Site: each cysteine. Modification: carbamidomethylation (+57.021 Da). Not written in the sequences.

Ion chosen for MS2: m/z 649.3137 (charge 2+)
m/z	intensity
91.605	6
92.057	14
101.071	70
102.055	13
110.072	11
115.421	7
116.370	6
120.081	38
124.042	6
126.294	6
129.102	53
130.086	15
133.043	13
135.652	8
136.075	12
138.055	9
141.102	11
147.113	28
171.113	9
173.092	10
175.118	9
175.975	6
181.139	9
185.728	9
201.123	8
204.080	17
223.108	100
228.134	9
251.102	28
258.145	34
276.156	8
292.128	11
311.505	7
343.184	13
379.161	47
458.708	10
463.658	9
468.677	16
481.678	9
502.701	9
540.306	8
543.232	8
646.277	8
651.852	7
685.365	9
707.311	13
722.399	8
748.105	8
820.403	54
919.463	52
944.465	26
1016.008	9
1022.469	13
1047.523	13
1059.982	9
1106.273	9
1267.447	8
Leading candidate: SYQVICRDEK (firm)
Mods: only the fixed ones
Chemical formula: C54H88N16O19S
Calculated mass: 1296.6132 Da
Intensity explained: 60%
Protein match: Tissue-type plasminogen activator (PLAT, P00750)
Species: Homo sapiens
Measured neutral mass: 1296.613 Da
Fragment matches: 101.071 is Q immonium; 102.055 is E immonium; 129.102 is y1-H2O; 130.086 is y1-NH3; 133.043 is C(cam) immonium; 136.075 is Y immonium; 147.113 is y1; 223.108 is a2; 228.134 is internal QV; 251.102 is b2; 258.145 is y2-H2O; 276.156 is y2; 292.128 is internal YQ; 379.161 is b3; 707.311 is y5; 820.403 is y6; 919.463 is y7; 1022.469 is b8; 1047.523 is y8

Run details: The analysed material came from Homo sapiens. Digestion: trypsin. Fragmentation type: HCD.